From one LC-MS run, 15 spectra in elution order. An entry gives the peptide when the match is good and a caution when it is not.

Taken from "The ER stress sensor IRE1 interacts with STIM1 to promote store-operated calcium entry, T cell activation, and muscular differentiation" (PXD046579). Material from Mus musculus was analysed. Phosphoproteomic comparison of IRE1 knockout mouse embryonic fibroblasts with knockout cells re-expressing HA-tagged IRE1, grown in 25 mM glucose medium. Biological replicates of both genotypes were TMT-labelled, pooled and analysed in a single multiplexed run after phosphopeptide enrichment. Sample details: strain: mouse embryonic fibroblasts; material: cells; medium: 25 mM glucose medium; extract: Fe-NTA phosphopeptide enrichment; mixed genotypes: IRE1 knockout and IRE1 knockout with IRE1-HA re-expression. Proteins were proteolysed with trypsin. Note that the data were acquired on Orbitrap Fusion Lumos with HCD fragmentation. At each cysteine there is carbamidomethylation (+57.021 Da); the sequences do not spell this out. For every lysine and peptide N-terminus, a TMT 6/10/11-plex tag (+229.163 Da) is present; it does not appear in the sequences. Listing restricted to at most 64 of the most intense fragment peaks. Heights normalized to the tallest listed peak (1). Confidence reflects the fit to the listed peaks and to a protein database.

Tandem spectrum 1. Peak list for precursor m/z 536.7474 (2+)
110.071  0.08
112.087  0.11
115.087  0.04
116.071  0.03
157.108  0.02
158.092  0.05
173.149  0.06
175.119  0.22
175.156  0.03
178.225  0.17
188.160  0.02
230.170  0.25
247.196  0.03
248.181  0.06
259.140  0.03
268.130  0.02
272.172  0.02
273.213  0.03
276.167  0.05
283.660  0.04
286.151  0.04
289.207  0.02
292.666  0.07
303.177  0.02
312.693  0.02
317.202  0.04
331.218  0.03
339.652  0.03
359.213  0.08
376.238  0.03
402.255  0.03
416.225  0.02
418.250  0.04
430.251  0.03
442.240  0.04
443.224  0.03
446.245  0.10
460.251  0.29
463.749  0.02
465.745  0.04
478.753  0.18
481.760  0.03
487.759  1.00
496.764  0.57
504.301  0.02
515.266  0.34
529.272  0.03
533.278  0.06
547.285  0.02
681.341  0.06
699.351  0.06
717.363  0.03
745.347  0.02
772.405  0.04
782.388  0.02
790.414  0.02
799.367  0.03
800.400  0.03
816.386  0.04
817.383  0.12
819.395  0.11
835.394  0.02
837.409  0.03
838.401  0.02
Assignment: SES[+79.9663]PSTR
Conf.: fairly high
Precursor error: +0.2 ppm; Residues whose order the peaks leave open: P4-S5
Annotated peaks: immonium R-NH3 112.087, y1-H2O 157.108, y1-NH3 158.092, y1 175.119, whole tag 230.170, y2-NH3 259.140, y2 276.167, a1 289.207, b1 317.202, a2 418.250, y4-H2O 442.240, y4-NH3 443.224, b2 446.245, y4 460.251, parent-H3PO4 2+ 487.759, b3-H3PO4 515.266, y5-H3PO4 529.272, b5-H3PO4 699.351, b6-H3PO4 800.400

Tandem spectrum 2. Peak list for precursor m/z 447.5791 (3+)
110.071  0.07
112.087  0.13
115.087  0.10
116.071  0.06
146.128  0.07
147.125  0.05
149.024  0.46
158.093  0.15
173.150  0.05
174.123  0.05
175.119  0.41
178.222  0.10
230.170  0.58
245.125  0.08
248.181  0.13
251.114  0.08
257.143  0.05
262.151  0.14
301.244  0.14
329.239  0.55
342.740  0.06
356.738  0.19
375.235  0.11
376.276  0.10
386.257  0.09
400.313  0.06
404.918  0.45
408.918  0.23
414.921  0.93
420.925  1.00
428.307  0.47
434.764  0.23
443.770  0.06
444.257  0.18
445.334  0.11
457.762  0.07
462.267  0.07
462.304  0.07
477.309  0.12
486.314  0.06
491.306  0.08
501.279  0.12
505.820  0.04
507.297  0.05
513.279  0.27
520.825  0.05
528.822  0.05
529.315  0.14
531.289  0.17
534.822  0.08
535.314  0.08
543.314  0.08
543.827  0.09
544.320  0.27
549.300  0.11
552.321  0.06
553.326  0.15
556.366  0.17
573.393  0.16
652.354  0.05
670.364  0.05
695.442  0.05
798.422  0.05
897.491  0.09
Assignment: VVQRS[+79.9663]SLSR
Conf.: low
Could also be: VVQRSS[+79.9663]LSR, low
From protein: Eukaryotic translation initiation factor 4 gamma 1 (Eif4g1, Q6NZJ6); Position in protein: 1142-1150; Organism: Mus musculus
Annotated peaks for the leading candidate: immonium R-NH3 112.087, y1-NH3 158.093, y1 175.119, whole tag 230.170, y2-NH3 245.125, y2 262.151, a1 301.244, b1 329.239, b4 2+ 356.738, y3 375.235, a2 400.313, parent-H3PO4 3+ 414.921, b2 428.307, b6-H3PO4 2+ 434.764, y4-H2O 444.257, y8-H3PO4 2+ 457.762, y4 462.267, b7-H3PO4 2+ 491.306, y5-H3PO4 531.289, b8-H3PO4 2+ 534.822, b3 556.366, b4-NH3 695.442

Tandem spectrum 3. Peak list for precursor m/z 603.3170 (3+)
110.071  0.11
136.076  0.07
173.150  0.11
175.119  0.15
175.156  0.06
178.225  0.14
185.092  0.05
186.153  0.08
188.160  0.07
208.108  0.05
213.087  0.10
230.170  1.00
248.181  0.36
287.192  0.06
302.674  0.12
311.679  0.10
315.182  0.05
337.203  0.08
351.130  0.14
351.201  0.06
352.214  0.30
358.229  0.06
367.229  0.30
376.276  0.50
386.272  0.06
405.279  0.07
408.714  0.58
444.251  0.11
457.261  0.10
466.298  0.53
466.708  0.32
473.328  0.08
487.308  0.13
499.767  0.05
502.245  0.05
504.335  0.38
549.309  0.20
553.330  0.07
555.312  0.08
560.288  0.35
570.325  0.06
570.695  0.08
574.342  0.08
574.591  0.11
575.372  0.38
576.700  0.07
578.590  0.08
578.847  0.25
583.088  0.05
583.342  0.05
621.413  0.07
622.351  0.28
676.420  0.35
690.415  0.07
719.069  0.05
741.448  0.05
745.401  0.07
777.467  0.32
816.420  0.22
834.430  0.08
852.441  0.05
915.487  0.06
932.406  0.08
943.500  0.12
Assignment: HVSS[+79.9663]PDVTTAQK
Conf.: high
Precursor error: +0.5 ppm; From protein: Tyrosyl-DNA phosphodiesterase 1 (Tdp1, Q8BJ37); Position in protein: 116-127; Organism: Mus musculus; Residues whose order the peaks leave open: S4-D6
Annotated peaks: immonium H 110.071, whole tag 230.170, b4-H3PO4 2+ 311.679, b1 367.229, y1 376.276, b2 466.298, b6 2+ 466.708, y2-NH3 487.308, y2 504.335, b3 553.330, y3 575.372, b4-H3PO4 622.351, y4 676.420, y5 777.467, b6-H3PO4 834.430, b6 932.406

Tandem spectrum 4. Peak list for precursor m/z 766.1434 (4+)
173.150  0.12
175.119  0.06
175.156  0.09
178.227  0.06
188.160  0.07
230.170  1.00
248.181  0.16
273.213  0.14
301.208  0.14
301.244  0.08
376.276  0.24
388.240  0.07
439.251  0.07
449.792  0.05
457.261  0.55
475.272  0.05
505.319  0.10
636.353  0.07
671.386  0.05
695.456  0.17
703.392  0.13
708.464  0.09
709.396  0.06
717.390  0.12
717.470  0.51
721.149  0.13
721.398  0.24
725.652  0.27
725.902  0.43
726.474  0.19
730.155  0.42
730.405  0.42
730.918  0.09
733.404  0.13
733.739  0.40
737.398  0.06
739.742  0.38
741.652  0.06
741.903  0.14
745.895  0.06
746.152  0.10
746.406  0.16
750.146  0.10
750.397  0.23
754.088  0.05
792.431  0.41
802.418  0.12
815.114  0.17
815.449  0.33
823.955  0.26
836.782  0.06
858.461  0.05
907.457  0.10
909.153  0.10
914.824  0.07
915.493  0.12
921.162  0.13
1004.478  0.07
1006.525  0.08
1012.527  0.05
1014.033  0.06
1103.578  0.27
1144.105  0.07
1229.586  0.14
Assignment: ASSPS[+79.9663]GKM[+15.9949]DGEKPVDASEEK
Conf.: low
Could also be: ASS[+79.9663]PSGKM[+15.9949]DGEKPVDASEEK, low
From protein: Threonine--tRNA ligase 1, cytoplasmic (Tars1, Q9D0R2); Position in protein: 6-25; Organism: Mus musculus
Annotated peaks for the leading candidate: whole tag 230.170, a1 273.213, b1 301.208, y1 376.276, b2 388.240, b3-H2O 457.261, b3 475.272, y2 505.319, y4 721.398, y9 2+ 730.918, parent-H3PO4 4+ 741.652, parent-H3PO4 4+ 13C 741.903, parent-CH4SO 4+ 750.146, parent-CH4SO 4+ 13C 750.397, y5 792.431, y11-NH3 2+ 815.449, y11 2+ 823.955, y6 907.457, y7 1006.525, y8 1103.578

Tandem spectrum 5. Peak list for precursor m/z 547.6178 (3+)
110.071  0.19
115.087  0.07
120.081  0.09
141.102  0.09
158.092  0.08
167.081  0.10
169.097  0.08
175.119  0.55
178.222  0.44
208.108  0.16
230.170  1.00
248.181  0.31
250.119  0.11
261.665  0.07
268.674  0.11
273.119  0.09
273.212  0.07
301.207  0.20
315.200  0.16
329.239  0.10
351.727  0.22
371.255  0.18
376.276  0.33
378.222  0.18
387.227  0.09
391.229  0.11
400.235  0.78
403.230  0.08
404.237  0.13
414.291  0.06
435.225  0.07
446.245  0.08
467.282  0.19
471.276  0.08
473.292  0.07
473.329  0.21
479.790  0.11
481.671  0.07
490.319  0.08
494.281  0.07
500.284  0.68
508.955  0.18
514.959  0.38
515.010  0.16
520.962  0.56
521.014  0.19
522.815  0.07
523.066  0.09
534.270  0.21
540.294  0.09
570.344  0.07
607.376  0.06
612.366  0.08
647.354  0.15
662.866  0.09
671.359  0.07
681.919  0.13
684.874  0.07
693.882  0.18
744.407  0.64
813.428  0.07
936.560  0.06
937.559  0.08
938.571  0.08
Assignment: VSGRTS[+79.9663]PLMLDR
Conf.: fairly high
Precursor error: -0.3 ppm; From protein: Serine/arginine repetitive matrix protein 2 (Srrm2, Q8BTI8); Position in protein: 2346-2357; Organism: Mus musculus; Residues whose order the peaks leave open: S2-G3, T5-S6, L10-D11
Annotated peaks: y1-NH3 158.092, y1 175.119, whole tag 230.170, y2-NH3 273.119, b4 2+ 315.200, b1 329.239, b6-H3PO4 2+ 400.235, y3 403.230, b3 473.292, parent-H3PO4 3+ 514.959, y4 534.270, b4-NH3 612.366, y5 647.354, b11-H3PO4 2+ 684.874, y6 744.407, y7-H3PO4 813.428

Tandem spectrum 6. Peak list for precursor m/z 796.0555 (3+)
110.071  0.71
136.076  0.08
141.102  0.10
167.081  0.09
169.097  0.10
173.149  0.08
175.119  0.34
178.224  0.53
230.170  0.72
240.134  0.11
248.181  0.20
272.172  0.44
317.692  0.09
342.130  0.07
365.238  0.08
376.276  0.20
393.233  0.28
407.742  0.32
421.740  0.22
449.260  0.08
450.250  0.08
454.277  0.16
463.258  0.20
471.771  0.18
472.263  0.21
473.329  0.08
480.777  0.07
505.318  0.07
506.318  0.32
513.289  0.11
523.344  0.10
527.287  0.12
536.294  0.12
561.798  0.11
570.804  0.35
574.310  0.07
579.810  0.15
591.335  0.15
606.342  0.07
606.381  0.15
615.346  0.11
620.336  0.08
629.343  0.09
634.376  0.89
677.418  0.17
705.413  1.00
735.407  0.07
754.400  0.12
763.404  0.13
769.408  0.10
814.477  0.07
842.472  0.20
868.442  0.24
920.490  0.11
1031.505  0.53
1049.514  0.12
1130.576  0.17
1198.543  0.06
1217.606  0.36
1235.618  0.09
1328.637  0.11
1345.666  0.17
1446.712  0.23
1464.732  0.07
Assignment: YLQAHTQSVYNYHLS[+79.9663]PR
Conf.: high
Precursor error: -1.0 ppm; From protein: ETS domain-containing transcription factor ERF (Erf, P70459); Position in protein: 313-329; Organism: Mus musculus; Residues whose order the peaks leave open: Y10-S15
Annotated peaks: immonium H 110.071, immonium Y 136.076, y1 175.119, whole tag 230.170, y2 272.172, a1 365.238, b1 393.233, b5 2+ 421.740, y4-H3PO4 454.277, b6-H2O 2+ 463.258, b6 2+ 472.263, b2 506.318, b7-H2O 2+ 527.287, b7 2+ 536.294, b8-H2O 2+ 570.804, b8 2+ 579.810, y5-H3PO4 591.335, a3 606.381, b9-H2O 2+ 620.336, b9 2+ 629.343, b3 634.376, a4 677.418, b4 705.413, y6-H3PO4 754.400, parent-H3PO4 3+ 763.404, a5 814.477, b5 842.472, y7-H3PO4 868.442, y8-H3PO4 1031.505, y9-H3PO4 1130.576, y10-H3PO4 1217.606, y11-H3PO4 1345.666, y12-H3PO4 1446.712

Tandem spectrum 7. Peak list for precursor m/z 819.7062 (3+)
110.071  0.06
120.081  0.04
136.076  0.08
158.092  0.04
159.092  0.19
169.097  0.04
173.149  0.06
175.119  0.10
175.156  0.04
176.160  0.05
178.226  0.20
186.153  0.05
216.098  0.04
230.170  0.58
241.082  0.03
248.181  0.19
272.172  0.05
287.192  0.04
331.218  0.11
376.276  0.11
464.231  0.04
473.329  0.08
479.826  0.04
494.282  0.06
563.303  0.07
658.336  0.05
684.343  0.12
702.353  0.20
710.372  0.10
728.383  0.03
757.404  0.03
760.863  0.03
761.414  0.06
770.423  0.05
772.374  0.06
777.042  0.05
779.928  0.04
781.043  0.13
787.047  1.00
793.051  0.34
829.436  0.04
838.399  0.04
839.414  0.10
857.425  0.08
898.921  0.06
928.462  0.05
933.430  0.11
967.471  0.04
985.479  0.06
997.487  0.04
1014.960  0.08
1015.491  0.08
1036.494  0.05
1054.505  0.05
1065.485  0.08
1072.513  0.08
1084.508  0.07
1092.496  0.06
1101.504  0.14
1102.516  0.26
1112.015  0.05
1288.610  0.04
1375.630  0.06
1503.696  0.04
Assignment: TYS[+79.9663]FEQSWSSSRPASQSGR
Conf.: fairly high
Precursor error: +0.3 ppm; From protein: Partitioning defective 3 homolog (Pard3, Q99NH2); Position in protein: 1170-1188; Organism: Mus musculus; Residues whose order the peaks leave open: F4-E5, Q6-R12, P13-G18
Annotated peaks: immonium F 120.081, immonium Y 136.076, y1-NH3 158.092, immonium W 159.092, int. PA 169.097, y1 175.119, int. QS 216.098, whole tag 230.170, b1 331.218, b2 494.282, b3-H3PO4 563.303, y7-H2O 684.343, y7 702.353, b4-H3PO4 710.372, y14 2+ 760.863, parent-H3PO4 3+ 787.047, b5-H3PO4 839.414, y16 2+ 898.921, y9-NH3 928.462, y17-H3PO4 2+ 933.430, b6-H3PO4 967.471, y18-H3PO4 2+ 1014.960, y10-NH3 1015.491, b7-H3PO4 1054.505, y11-NH3 1102.516, y12-NH3 1288.610, y13-NH3 1375.630, y14-NH3 1503.696

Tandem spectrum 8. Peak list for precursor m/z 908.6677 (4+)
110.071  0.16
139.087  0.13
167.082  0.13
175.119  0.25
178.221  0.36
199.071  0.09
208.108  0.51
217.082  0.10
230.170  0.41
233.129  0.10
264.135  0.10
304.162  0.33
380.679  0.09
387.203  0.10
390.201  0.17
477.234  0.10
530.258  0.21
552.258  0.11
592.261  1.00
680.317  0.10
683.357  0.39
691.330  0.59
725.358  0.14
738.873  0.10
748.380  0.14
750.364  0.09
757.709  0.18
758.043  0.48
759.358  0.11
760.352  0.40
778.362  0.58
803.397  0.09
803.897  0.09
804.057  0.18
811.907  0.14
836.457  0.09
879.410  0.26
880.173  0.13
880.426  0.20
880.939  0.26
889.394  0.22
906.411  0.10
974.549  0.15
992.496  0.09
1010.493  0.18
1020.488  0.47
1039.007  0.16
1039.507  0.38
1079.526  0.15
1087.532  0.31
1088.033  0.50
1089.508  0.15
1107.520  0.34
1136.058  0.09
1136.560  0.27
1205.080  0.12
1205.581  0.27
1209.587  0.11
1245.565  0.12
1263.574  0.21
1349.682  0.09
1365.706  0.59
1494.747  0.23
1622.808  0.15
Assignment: CSDVSELSSS[+79.9663]PPGPYHQEPYMSKPEER
Conf.: fairly high
Could also be: CSDVSELSS[+79.9663]SPPGPYHQEPYMSKPEER, very low
Precursor error: +0.1 ppm; From protein: 5'-AMP-activated protein kinase subunit beta-1 (Prkab1, Q9R078); Position in protein: 173-199; Organism: Mus musculus; Residues whose order the peaks leave open: E6-L7, S9-S10, P14-H16, P19-M21, S22-K23, P24-E25
Annotated peaks for the leading candidate: immonium H 110.071, y1 175.119, int. SE-H2O 199.071, int. SE 217.082, whole tag 230.170, y2 304.162, b1 390.201, b2 477.234, y4 530.258, int. PGPYH 552.258, b3 592.261, int. PGPYHQ 680.317, y9 2+ 683.357, b4 691.330, y16 3+ 725.358, y10-H2O 2+ 738.873, a5 750.364, y17 3+ 757.709, b5-H2O 760.352, b5 778.362, y11-NH3 2+ 803.397, y11-NH3 2+ 13C 803.897, y11 2+ 811.907, int. PYMSK 836.457, b6-H2O 889.394, y6 974.549, a7 992.496, y14 2+ 1010.493, b7 1020.488, y15 2+ 1039.007, y15 2+ 13C 1039.507, a8 1079.526, y16 2+ 1087.532, y16 2+ 13C 1088.033, b8-H2O 1089.508, b8 1107.520, y17 2+ 1136.058, b10-H3PO4 1263.574, y9 1365.706, y10 1494.747, y11 1622.808

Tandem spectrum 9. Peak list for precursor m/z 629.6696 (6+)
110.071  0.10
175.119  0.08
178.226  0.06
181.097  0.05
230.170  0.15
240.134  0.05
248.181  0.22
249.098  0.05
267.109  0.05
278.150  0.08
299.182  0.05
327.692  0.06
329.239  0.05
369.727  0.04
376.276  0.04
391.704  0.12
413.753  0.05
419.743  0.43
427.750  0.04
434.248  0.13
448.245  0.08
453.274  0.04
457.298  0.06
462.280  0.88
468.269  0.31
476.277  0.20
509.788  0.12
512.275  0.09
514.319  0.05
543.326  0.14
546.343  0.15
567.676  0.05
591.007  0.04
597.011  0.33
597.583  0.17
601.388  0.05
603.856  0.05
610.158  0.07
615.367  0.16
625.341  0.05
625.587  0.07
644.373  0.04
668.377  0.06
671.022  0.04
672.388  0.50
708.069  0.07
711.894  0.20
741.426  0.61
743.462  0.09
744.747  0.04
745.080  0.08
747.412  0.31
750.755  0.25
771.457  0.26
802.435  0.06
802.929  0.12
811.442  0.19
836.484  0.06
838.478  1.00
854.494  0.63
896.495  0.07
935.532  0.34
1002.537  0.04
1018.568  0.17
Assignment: YQAFREAPGRLSEPDQFVLQM[+15.9949]LSVPEYK
Conf.: low
Annotated peaks: whole tag 230.170, y1 376.276, b5 2+ 448.245, y6 2+ 476.277, b9 2+ 625.341, y3 668.377, y4-H2O 747.412

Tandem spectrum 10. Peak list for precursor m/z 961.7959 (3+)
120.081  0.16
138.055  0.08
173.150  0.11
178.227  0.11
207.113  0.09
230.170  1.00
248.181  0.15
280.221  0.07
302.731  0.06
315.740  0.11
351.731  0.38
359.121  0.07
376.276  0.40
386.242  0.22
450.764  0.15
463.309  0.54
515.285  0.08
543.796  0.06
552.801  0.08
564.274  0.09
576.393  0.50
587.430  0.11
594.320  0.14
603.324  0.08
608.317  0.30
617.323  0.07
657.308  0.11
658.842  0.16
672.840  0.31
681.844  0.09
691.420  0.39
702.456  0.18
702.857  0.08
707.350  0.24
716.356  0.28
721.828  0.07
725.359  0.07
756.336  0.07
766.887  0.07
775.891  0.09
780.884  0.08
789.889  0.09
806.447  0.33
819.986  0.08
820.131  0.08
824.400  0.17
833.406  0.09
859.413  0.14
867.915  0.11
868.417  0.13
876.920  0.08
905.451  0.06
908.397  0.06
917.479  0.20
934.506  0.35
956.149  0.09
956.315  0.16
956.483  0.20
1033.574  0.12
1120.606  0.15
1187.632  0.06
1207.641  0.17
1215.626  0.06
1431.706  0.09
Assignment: KDS[+79.9663]EEGEESFSSVQDDLSK
Conf.: high
Precursor error: -0.7 ppm; From protein: Replication factor C subunit 1 (Rfc1, P35601); Position in protein: 242-260; Organism: Mus musculus; Residues whose order the peaks leave open: S3-E5, G6-E7, S9-F10
Annotated peaks: immonium F 120.081, whole tag 230.170, b2 2+ 351.731, int. QDD 359.121, y1 376.276, b3-H3PO4 2+ 386.242, b4-H3PO4 2+ 450.764, y2 463.309, b5-H3PO4 2+ 515.285, b6-H3PO4 2+ 543.796, b5 2+ 564.274, y3 576.393, b1 587.430, b7-H3PO4 2+ 608.317, b7 2+ 657.308, b8-H3PO4 2+ 672.840, y4 691.420, b2 702.456, b9-H3PO4 2+ 716.356, b8 2+ 721.828, b9-H2O 2+ 756.336, b10-H3PO4 2+ 789.889, y5 806.447, b11-H3PO4 2+ 833.406, b12-H3PO4 2+ 876.920, y6-NH3 917.479, y6 934.506, y7 1033.574, y8 1120.606, y9 1207.641, b7-H3PO4 1215.626, b9-H3PO4 1431.706

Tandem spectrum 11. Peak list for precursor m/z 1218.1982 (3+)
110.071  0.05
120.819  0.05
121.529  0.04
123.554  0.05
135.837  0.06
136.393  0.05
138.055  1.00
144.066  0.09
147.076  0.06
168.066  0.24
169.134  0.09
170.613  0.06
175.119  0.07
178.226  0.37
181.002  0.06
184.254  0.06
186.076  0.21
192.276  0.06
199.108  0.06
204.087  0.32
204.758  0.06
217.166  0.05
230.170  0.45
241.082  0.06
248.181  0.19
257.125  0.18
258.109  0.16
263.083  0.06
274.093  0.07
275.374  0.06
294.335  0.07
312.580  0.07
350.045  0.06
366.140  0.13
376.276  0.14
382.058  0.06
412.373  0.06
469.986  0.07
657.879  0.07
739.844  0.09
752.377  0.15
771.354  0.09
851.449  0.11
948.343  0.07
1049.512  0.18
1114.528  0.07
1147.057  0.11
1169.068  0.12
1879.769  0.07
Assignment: GSSYQVM[+15.9949]DHLDY[+79.9663]STNEENPVTTDEQIVQQ
Conf.: very low
Could also be: GSSYQVM[+15.9949]DHLDYS[+79.9663]TNEENPVTTDEQIVQQ, very low; GSSYQVM[+15.9949]DHLDYSTNEENPVT[+79.9663]TDEQIVQQ, very low; GSSYQVM[+15.9949]DHLDYSTNEENPVTT[+79.9663]DEQIVQQ, very low
Annotated peaks for the leading candidate: immonium H 110.071, y1 147.076, whole tag 230.170, y2-H2O 257.125, y2-NH3 258.109, b11 2+ 739.844, b5 752.377, b6 851.449, b8-CH4SO 1049.512

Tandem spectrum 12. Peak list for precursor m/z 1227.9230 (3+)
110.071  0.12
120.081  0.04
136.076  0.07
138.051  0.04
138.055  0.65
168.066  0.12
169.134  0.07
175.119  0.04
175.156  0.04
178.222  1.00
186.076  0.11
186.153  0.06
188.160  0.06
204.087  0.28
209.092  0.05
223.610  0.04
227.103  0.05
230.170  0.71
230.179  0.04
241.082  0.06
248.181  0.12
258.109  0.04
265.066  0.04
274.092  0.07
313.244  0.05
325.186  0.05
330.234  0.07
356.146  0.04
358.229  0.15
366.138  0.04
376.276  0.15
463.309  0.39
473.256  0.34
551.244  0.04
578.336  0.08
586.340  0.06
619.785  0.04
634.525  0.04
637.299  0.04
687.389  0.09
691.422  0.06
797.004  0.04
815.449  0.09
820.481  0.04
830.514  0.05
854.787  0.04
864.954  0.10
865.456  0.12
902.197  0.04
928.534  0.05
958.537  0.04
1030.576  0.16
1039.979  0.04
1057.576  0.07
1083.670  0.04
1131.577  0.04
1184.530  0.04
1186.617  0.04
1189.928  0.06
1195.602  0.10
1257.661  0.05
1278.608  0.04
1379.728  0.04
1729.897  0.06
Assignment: QDITQLEESIRADT[+79.9663]PSGDEQEPNGALDSK
Conf.: medium
Could also be: QDITQLEESIRADTPS[+79.9663]GDEQEPNGALDSK, very low
From protein: SRSF protein kinase 1 (Srpk1, O70551); Position in protein: 435-463; Organism: Mus musculus
Annotated peaks for the leading candidate: whole tag 230.170, a1 330.234, b1 358.229, y1 376.276, y2 463.309, b2 473.256, y3 578.336, b3 586.340, b4 687.389, y4 691.422, b5 815.449, b13 2+ 864.954, b13 2+ 13C 865.456, b6 928.534, y8 1030.576, b7 1057.576, b8 1186.617

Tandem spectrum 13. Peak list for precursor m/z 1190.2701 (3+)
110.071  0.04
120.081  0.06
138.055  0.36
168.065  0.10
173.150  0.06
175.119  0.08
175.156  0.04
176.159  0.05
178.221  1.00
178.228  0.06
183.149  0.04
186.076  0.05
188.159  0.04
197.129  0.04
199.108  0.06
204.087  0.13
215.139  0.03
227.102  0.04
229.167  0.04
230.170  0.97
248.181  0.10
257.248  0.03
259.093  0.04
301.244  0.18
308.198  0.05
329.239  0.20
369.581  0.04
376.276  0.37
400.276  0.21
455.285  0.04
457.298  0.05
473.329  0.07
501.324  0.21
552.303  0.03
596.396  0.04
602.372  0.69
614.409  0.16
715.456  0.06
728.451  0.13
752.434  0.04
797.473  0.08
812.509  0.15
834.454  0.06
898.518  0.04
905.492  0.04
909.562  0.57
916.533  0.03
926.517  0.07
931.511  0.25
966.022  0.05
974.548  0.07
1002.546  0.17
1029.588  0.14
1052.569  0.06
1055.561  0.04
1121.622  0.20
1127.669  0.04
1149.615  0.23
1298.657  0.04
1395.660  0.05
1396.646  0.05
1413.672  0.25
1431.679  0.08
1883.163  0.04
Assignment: VATLNS[+79.9663]EEENDPPTYKDAFPPLPEK
Conf.: high
Precursor error: -3.1 ppm; From protein: Vigilin (Hdlbp, Q8VDJ3); Position in protein: 26-50; Organism: Mus musculus; Residues whose order the peaks leave open: S6-D11, P12-D17, A18-F19, P23-E24
Annotated peaks: immonium F 120.081, int. TL-H2O 197.129, int. PT 199.108, int. TL 215.139, int. PE 227.102, whole tag 230.170, int. EE 259.093, a1 301.244, int. PPL 308.198, b1 329.239, y1 376.276, b2 400.276, y6 2+ 455.285, a3 473.329, b3 501.324, b4-H2O 596.396, y3 602.372, b4 614.409, y4 715.456, b5 728.451, b6-H3PO4 797.473, y5 812.509, int. PTYKD 834.454, int. PTYKDA 905.492, y6 909.562, b7-H3PO4 926.517, int. PPTYKD 931.511, y14 2+ 1029.588, b8-H3PO4 1055.561, y8 1127.669, b11-H3PO4 1413.672

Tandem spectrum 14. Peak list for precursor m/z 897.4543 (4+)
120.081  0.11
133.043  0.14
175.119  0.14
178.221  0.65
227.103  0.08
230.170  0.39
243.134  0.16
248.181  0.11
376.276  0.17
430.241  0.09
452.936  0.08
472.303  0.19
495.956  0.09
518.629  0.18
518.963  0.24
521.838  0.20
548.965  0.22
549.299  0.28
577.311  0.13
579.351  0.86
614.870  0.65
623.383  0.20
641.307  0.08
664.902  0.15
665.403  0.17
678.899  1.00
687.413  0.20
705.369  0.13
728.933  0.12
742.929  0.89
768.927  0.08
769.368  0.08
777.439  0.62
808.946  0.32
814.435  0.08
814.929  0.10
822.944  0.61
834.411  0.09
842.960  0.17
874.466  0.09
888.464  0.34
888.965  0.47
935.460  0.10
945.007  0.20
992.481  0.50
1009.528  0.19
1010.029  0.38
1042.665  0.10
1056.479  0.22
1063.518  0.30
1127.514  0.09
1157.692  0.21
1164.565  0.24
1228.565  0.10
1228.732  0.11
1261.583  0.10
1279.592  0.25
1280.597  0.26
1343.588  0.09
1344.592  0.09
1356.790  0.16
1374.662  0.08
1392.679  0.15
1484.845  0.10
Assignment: KQVEVDAQQCMLEILDTAGTEQFTAM[+15.9949]R
Conf.: high
Precursor error: -0.1 ppm; From protein: Ras-related protein Rap-1b (Rap1b, Q99JI6); Position in protein: 42-68; Organism: Mus musculus; Residues whose order the peaks leave open: K1-E4, G19-E21, F23-M26
Annotated peaks: immonium F 120.081, immonium C(cam) 133.043, y1 175.119, whole tag 230.170, int. LE 243.134, y4-CH4SO 430.241, b4 2+ 472.303, b5 2+ 521.838, y5-CH4SO 577.311, b6 2+ 579.351, b7 2+ 614.870, y5 641.307, b8 2+ 678.899, y6-CH4SO 705.369, b9 2+ 742.929, y6 769.368, b10-NH3 2+ 814.435, b10-NH3 2+ 13C 814.929, b10 2+ 822.944, y7-CH4SO 834.411, b11 2+ 888.464, b11 2+ 13C 888.965, y8-CH4SO 935.460, b12 2+ 945.007, y9-CH4SO 992.481, b13 2+ 1009.528, b13 2+ 13C 1010.029, b5 1042.665, y9 1056.479, y10-CH4SO 1063.518, y10 1127.514, b6 1157.692, y11-CH4SO 1164.565, y11 1228.565, b7 1228.732, y12-CH4SO 1279.592, y12-CH4SO 13C 1280.597, y12 1343.588, y12 13C 1344.592, b8 1356.790, y13-CH4SO 1392.679, b9 1484.845

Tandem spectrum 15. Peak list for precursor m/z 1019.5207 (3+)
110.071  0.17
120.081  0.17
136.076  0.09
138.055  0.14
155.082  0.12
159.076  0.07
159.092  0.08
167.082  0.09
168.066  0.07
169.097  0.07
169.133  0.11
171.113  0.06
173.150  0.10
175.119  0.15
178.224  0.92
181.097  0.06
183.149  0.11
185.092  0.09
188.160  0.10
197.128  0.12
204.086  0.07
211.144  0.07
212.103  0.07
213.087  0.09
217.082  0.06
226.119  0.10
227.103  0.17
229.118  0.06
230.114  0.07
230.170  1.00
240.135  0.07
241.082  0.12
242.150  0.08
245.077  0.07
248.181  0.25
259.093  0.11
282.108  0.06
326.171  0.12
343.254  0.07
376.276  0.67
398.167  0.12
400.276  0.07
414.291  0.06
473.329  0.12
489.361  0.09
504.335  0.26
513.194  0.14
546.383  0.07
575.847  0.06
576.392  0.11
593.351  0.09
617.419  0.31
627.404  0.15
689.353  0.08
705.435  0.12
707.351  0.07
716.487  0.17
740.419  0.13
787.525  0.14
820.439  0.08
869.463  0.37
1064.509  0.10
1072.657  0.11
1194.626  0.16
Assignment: LSYFEPIDITAEEEQEEVESLK
Conf.: fairly high
Precursor error: -4.2 ppm; From protein: Pantothenate kinase 3 (Pank3, Q8R2W9); Position in protein: 25-46; Organism: Mus musculus; Residues whose order the peaks leave open: S2-Y3, P6-D8, I9-V18
Annotated peaks: immonium F 120.081, immonium Y 136.076, whole tag 230.170, int. PID 326.171, b1 343.254, y1 376.276, y2 489.361, y3 576.392, b3 593.351, y4 705.435, b4 740.419, b5 869.463, b8 1194.626